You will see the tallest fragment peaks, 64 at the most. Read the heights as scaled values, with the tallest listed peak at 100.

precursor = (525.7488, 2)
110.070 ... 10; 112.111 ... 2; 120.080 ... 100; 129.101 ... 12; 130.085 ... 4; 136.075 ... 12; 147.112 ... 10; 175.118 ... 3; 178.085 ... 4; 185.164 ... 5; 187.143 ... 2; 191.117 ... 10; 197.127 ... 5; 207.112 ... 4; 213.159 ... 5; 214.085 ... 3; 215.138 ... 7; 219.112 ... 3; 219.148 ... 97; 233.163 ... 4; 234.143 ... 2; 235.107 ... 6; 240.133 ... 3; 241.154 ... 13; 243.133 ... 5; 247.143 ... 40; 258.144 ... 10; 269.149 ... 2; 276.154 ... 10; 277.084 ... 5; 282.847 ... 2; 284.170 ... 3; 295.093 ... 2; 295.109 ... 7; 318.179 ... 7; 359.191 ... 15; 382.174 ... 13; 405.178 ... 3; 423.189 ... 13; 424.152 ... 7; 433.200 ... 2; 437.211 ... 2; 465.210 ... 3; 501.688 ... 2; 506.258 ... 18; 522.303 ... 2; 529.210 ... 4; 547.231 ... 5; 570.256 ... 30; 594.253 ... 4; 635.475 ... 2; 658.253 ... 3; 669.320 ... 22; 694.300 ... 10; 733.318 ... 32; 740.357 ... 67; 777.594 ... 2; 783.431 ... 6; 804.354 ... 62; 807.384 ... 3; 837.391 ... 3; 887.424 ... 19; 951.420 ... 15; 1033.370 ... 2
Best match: VFAYFM(+15.99)EK
Confidence in the match: 99%
Modifications: oxidation on M6; Monoisotopic mass: 1049.4892 Da; Protein: Glu/Leu/Phe/Val dehydrogenase, C terminal (Fjoh_0457, A5FMS4); Taxon: Flavobacterium johnsoniae; Order not shown by the fragments: none
Annotation:
110.070 ... 10 (?); 112.111 ... 2 (?); 120.080 ... 100 (imm F); 129.101 ... 12 (y(1)-H2O); 130.085 ... 4 (y(1)-NH3); 136.075 ... 12 (imm Y); 147.112 ... 10 (y(1)); 175.118 ... 3 (?); 178.085 ... 4 (?); 185.164 ... 5 (?); 187.143 ... 2 (?); 191.117 ... 10 (internal FA-CO); 197.127 ... 5 (?); 207.112 ... 4 (internal AY-CO); 213.159 ... 5 (?); 214.085 ... 3 (?); 215.138 ... 7 (?); 219.112 ... 3 (internal FA); 219.148 ... 97 (a(2)); 233.163 ... 4 (?); 234.143 ... 2 (?); 235.107 ... 6 (internal AY); 240.133 ... 3 (?); 241.154 ... 13 (?); 243.133 ... 5 (?); 247.143 ... 40 (b(2)); 258.144 ... 10 (y(2)-H2O); 269.149 ... 2 (?); 276.154 ... 10 (y(2)); 277.084 ... 5 (internal M(+15.99)E); 282.847 ... 2 (?); 284.170 ... 3 (?); 295.093 ... 2 (?); 295.109 ... 7 (internal FM(+15.99)); 318.179 ... 7 (b(3)); 359.191 ... 15 (y(3)-CH4SO); 382.174 ... 13 (internal FAY); 405.178 ... 3 (y(3)-H2O); 423.189 ... 13 (y(3)); 424.152 ... 7 (internal FM(+15.99)E); 433.200 ... 2 (?); 437.211 ... 2 (?); 465.210 ... 3 (?); 501.688 ... 2 (?); 506.258 ... 18 (y(4)-CH4SO); 522.303 ... 2 (?); 529.210 ... 4 (internal AYFM(+15.99)); 547.231 ... 5 (?); 570.256 ... 30 (y(4)); 594.253 ... 4 (?); 635.475 ... 2 (?); 658.253 ... 3 (?); 669.320 ... 22 (y(5)-CH4SO); 694.300 ... 10 (?); 733.318 ... 32 (y(5)); 740.357 ... 67 (y(6)-CH4SO); 777.594 ... 2 (?); 783.431 ... 6 (?); 804.354 ... 62 (y(6)); 807.384 ... 3 (?); 837.391 ... 3 (?); 887.424 ... 19 (y(7)-CH4SO); 951.420 ... 15 (y(7)); 1033.370 ... 2 (?)

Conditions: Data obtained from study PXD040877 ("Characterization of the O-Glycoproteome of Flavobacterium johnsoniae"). Origin (species): Flavobacterium johnsoniae UW101. The proteins underwent trypsin digestion. The measurements were made on Orbitrap Fusion Lumos.